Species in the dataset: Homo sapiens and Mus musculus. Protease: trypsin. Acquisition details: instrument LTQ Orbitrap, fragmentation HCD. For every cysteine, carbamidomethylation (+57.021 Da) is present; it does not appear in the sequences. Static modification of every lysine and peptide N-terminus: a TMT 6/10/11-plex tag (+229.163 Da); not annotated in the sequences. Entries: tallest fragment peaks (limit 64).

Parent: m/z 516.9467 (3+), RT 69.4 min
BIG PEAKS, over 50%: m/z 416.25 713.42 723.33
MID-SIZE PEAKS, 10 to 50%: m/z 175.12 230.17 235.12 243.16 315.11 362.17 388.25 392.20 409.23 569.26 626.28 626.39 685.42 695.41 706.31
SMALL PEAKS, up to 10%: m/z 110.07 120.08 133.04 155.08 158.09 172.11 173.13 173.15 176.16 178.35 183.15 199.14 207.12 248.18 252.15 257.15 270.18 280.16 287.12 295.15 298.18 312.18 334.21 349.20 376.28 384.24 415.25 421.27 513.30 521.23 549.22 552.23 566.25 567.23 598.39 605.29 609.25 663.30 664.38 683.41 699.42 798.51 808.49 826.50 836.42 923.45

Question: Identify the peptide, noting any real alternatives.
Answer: WPLSLPGCPHR
Probability correct: 99%

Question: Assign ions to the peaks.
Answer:
- 110.07: immonium H
- 133.04: immonium C(cam)
- 155.08: internal PG
- 158.09: y1-NH3
- 175.12: y1
- 207.12: internal PH-CO
- 230.17: intact tag
- 235.12: internal PH
- 280.16: internal PLS-H2O
- 295.15: y2-NH3
- 298.18: internal PLS
- 312.18: y2
- 315.11: internal PGC
- 362.17: y6^2
- 388.25: a1
- 392.20: y3-NH3
- 409.23: y3
- 416.25: b1
- 513.30: b2
- 549.22: internal PGCPH
- 552.23: y4-NH3
- 569.26: y4
- 598.39: a3
- 609.25: y5-NH3
- 626.28: y5
- 626.39: b3
- 685.42: a4
- 695.41: b4-H2O
- 706.31: y6-NH3
- 713.42: b4
- 723.33: y6
- 798.51: a5
- 808.49: b5-H2O
- 826.50: b5
- 836.42: y7
- 923.45: y8

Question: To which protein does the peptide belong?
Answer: Lysosomal acid phosphatase (ACP2, P11117, Homo sapiens), residues 338 to 348.

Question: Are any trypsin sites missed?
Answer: Zero missed sites.

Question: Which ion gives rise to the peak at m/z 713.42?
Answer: m/z: 713.42 | Ion: b4 | Description: the first 4 residues (WPLS), charge 1+

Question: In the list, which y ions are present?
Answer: y1, y2, y3, y4, y5, y6, y7 and y8.